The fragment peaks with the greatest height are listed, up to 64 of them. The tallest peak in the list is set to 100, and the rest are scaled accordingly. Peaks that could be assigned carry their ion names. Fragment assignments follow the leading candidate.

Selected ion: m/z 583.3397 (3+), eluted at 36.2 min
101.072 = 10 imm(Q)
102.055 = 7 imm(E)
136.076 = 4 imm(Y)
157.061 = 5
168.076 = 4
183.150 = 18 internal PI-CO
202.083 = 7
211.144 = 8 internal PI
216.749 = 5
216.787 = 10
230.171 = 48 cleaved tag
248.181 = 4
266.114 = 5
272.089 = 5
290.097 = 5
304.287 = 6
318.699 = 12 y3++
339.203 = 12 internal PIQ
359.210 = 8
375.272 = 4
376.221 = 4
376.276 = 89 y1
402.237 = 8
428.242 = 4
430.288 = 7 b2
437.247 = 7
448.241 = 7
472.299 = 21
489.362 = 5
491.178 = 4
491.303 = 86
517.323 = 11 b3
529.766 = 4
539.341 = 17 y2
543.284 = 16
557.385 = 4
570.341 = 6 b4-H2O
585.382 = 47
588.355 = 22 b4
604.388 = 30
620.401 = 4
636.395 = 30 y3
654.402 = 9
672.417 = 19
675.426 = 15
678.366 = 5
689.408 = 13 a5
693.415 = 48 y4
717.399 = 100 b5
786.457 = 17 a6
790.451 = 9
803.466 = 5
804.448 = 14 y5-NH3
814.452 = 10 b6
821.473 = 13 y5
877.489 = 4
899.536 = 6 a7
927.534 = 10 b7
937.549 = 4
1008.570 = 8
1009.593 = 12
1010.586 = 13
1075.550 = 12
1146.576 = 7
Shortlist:
1. [TMT6plex]-SLSAEPIQGPYK[TMT6plex], 99%
Modifications: a TMT 6/10/11-plex tag on the N-terminus and a TMT 6/10/11-plex tag on K12; Calculated monoisotopic mass: 1746.9922 Da; Error: +2.9 ppm; Share of listed intensity explained: 55%; Backbone bonds with an ion: 10 of 11; Measured neutral mass: 1746.997 Da

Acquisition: Sample organism: Rattus norvegicus. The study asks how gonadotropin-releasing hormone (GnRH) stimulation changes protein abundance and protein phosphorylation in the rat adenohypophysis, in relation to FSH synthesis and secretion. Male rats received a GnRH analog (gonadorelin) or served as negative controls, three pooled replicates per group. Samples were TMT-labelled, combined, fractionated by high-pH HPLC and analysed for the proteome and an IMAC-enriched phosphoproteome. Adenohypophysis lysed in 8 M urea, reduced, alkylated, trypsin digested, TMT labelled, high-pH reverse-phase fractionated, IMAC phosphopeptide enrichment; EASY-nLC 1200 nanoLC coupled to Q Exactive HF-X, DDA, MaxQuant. Recorded for this sample: material: adenohypophysis; multiplexed conditions: negative control and GnRH (gonadorelin) treated. Peptides were produced with trypsin as the protease. Spectra were acquired by HCD fragmentation.